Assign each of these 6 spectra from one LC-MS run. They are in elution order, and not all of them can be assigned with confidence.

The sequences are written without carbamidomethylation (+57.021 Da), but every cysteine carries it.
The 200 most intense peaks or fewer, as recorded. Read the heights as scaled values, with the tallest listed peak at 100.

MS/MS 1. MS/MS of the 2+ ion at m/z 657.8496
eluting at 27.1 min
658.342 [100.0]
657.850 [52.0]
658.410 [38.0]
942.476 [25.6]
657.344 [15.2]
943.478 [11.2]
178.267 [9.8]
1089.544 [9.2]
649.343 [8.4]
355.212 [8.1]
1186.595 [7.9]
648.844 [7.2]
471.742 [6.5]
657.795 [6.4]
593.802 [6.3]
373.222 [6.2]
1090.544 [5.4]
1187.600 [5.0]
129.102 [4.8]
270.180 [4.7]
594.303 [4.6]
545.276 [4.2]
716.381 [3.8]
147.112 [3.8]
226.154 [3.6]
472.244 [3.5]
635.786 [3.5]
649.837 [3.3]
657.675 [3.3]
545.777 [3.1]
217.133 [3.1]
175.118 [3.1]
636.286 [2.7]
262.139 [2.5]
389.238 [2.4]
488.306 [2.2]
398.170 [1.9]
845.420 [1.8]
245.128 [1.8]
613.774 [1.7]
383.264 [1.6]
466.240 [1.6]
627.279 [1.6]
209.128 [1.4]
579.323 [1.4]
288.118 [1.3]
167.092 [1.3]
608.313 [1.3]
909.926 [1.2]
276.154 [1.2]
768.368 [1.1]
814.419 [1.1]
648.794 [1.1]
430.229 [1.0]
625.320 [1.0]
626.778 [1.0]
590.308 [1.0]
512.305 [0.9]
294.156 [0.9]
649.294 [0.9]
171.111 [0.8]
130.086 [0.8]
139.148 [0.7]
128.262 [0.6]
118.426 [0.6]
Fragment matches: y1 = 175.118, y3 = 466.240, y4 = 579.323, y5 = 716.381, y6 = 845.420, y7 = 942.476, y7++ = 471.742, y8 = 1089.544, y8++ = 545.276, y9 = 1186.595, y9++ = 593.802, b2 = 226.154, b3 = 373.222, b2-NH3 = 209.128, b3-H2O = 355.212, prec-H2O++ = 648.844, prec++ = 657.850, int. PF-CO = 217.133, int. PF = 245.128, int. PEHLYQ = 768.368, y7++ 13C = 472.244, y8++ 13C = 545.777, y9++ 13C = 594.303, prec-H2O++ 13C = 649.343, y7 13C = 943.478, y8 13C = 1090.544, y9 13C = 1187.600
Leading candidate: KPFPEHLYQR [0.99]

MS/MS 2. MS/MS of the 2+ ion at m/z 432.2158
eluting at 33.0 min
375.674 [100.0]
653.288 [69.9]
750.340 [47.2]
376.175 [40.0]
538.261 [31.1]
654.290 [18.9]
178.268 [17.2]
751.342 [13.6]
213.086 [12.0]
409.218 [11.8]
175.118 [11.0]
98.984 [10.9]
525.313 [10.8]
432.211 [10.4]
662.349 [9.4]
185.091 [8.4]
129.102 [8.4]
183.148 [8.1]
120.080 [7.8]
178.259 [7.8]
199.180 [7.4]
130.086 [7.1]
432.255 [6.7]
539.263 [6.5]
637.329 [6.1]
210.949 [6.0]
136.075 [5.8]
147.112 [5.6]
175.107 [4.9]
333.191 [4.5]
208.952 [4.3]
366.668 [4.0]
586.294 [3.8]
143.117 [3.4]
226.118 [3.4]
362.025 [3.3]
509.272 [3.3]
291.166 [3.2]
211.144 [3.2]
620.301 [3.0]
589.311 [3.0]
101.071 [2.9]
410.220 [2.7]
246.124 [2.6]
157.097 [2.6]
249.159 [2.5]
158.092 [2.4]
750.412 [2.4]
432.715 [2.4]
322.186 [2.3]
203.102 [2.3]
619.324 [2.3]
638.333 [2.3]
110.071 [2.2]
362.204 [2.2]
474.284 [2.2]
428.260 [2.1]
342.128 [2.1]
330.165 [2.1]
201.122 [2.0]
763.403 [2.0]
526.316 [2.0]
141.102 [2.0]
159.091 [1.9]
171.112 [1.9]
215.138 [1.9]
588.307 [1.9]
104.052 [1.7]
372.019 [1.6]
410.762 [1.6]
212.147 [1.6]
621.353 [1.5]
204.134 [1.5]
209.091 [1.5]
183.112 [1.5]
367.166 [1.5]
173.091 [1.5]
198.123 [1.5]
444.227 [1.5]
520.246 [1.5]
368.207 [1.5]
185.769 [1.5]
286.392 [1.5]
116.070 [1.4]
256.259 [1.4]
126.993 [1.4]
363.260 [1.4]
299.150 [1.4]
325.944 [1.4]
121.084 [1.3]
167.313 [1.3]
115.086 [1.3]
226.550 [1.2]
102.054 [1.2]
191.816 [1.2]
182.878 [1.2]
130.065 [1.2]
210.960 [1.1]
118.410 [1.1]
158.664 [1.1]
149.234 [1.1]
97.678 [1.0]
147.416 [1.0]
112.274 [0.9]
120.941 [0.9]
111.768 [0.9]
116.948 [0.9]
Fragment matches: y1 = 175.118, y2 = 322.186, y3 = 409.218, y4 = 538.261, y5 = 653.288, y6 = 750.340, y6++ = 375.674, b2 = 211.144, y1-NH3 = 158.092, y4-H2O = 520.246, y6-H2O++ = 366.668, a2 = 183.148, int. PD-CO = 185.091, int. PD = 213.086, int. PDE = 342.128, imm. E = 102.054, imm. F = 120.080, imm. F 13C = 121.084, y6-H2O++ 13C = 367.166, y6++ 13C = 376.175, y3 13C = 410.220, y4 13C = 539.263, y5 13C = 654.290, y6 13C = 751.342
Leading candidate: LPDESFR [0.99]
Another precursor seems to contribute: IIQFASGK (2+, m/z 432.25): y1 = 147.112, y2 = 204.134, y3 = 291.166, y4 = 362.204, y5 = 509.272, y6 = 637.329, y7 = 750.412

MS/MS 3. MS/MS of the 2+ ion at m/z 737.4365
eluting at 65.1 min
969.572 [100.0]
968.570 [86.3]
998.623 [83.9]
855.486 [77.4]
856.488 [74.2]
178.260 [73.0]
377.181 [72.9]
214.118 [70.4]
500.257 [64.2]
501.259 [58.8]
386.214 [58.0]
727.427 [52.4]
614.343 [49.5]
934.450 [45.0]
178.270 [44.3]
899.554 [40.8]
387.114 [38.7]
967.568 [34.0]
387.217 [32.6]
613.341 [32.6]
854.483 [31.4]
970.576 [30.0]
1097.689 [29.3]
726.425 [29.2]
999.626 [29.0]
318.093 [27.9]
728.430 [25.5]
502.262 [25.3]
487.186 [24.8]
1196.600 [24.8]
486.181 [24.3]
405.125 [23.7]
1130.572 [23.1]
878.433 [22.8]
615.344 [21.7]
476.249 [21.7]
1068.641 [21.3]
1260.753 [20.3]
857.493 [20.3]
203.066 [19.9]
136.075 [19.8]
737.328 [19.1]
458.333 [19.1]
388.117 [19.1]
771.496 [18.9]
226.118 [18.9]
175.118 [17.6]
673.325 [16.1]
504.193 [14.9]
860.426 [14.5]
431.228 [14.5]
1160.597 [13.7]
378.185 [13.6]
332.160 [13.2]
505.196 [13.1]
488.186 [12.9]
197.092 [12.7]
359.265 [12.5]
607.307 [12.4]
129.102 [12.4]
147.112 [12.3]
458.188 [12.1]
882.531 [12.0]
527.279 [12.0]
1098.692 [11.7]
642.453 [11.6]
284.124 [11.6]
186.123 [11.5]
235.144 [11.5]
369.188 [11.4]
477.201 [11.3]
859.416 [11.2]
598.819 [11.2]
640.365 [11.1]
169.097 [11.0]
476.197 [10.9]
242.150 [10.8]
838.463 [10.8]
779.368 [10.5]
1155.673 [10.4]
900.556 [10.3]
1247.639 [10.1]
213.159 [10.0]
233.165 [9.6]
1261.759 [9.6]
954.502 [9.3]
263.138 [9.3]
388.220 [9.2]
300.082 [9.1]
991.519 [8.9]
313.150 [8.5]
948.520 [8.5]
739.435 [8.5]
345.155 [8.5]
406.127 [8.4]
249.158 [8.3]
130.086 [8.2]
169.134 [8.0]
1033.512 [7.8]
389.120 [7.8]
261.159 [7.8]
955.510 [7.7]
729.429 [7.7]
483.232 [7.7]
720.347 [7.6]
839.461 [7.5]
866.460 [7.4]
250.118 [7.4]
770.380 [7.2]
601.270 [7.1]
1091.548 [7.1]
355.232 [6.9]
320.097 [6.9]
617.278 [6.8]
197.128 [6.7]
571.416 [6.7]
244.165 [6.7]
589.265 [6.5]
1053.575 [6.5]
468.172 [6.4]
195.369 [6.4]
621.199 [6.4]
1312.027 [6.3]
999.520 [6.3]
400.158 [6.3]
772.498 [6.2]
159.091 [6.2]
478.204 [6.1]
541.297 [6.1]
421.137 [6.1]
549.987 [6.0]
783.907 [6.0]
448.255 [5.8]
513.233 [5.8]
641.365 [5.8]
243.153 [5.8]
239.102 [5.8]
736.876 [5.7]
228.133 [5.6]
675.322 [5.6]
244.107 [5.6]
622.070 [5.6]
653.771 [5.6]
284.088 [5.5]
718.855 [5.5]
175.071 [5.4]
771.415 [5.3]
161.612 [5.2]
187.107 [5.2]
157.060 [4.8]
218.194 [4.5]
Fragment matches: y1 = 147.112, y3 = 359.265, y4 = 458.333, y5 = 571.416, y6 = 642.453, y7 = 771.496, y8 = 899.554, y9 = 998.623, y10 = 1097.689, y11 = 1260.753, b2 = 214.118, b3 = 377.181, b4 = 476.249, y1-H2O = 129.102, y1-NH3 = 130.086, y8-NH3 = 882.531, b2-NH3 = 197.092, b9-NH3 = 999.520, a2 = 186.123, a4 = 448.255, imm. Y = 136.075, b3 13C = 378.185, y7 13C = 772.498, y8 13C = 900.556, y9 13C = 999.626, y10 13C = 1098.692, y11 13C = 1261.759
Leading candidate: VNYVVQEAIVVIK [0.99]
Another precursor seems to contribute: SDDSVIQLLNPNR (2+, m/z 735.88): y1 = 175.118, b2 = 203.066, b3 = 318.093, y3 = 386.214, b4 = 405.125, y4 = 500.257, b5 = 504.193, y5 = 613.341, b6 = 617.278, y6 = 726.425, y7 = 854.483, y8 = 967.568

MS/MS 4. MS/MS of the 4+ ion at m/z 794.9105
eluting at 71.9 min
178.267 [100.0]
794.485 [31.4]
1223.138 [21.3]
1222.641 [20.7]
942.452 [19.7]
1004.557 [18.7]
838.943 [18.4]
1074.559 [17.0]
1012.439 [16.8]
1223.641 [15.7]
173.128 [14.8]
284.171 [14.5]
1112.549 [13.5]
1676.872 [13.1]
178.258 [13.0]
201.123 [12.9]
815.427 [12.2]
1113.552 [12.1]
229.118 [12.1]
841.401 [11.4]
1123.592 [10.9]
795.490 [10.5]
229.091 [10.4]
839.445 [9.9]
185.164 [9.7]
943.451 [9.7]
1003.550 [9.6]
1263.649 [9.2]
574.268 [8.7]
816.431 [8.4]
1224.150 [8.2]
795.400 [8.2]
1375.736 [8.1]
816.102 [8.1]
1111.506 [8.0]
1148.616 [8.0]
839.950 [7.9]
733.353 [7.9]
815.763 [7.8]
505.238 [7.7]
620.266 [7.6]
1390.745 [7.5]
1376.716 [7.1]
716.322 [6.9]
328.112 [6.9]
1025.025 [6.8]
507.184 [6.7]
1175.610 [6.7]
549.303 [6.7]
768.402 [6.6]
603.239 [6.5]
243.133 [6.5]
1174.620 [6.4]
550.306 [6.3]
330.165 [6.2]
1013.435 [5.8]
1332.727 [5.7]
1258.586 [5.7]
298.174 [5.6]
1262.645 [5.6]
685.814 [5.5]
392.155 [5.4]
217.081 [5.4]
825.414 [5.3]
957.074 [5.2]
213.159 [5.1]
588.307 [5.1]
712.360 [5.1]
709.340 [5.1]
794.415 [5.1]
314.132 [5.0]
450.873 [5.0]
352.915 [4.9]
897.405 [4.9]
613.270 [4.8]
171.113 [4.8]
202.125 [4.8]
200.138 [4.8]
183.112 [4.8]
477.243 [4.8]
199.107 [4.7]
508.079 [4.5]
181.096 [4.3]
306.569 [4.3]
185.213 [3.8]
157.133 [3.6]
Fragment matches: y2 = 284.171, y6 = 712.360, y7 = 841.401, y8 = 942.452, y10 = 1112.549, y16 = 1676.872, y16++ = 838.943, y21++ = 1123.592, y23++ = 1222.641, y23+++ = 815.427, b2 = 229.118, b5 = 620.266, b6 = 733.353, b5-NH3 = 603.239, b6-NH3 = 716.322, a2 = 201.123, int. PTV = 298.174, int. YNN = 392.155, int. YNNI = 505.238, int. DYNN = 507.184, a2 13C = 202.125, y23+++ 13C = 815.763, y23+++ 13C2 = 816.102, y23+++ 13C3 = 816.431, y16++ 13C = 839.445, y16++ 13C2 = 839.950, y8 13C = 943.451, y10 13C = 1113.552, y23++ 13C = 1223.138, y23++ 13C2 = 1223.641, y23++ 13C3 = 1224.150
Leading candidate: LDYNNIPTVVFSHPPIGTVGLTEDEAIHK [0.90]

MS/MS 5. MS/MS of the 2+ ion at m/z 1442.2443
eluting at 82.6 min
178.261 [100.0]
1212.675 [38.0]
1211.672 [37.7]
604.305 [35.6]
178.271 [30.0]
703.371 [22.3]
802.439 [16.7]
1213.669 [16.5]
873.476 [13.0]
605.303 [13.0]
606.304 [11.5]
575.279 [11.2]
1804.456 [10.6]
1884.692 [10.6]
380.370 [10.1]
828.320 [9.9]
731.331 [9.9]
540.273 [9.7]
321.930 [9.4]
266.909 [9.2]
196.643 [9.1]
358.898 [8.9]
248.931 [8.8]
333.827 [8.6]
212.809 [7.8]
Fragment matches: y7 = 604.305, y8 = 703.371, y9 = 802.439, y10 = 873.476, y13 = 1211.672, b5 = 575.279, y7 13C = 605.303, y13 13C = 1212.675, y13 13C2 = 1213.669
Leading candidate: LQDAFSAIGQNADLDLPQIAVVGGQSAGK [0.60]

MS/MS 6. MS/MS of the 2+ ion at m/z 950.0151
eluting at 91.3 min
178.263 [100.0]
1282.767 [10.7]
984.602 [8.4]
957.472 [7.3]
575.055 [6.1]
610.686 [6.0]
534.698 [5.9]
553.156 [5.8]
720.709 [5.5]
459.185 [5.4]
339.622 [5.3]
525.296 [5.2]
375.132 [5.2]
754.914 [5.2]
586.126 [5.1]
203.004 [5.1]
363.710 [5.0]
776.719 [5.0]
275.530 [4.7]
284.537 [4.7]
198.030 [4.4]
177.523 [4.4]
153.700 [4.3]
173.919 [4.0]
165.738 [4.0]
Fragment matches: y9 = 984.602, y12 = 1282.767, b3 = 375.132
Leading candidate: MDQLEGQLLAQVLALEK [0.60]

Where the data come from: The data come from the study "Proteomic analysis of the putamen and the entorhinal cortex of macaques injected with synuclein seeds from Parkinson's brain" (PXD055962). Sample details: organism: Papio (baboon). The protease used was trypsin. Instrument: Orbitrap Fusion Lumos (fragmentation by HCD).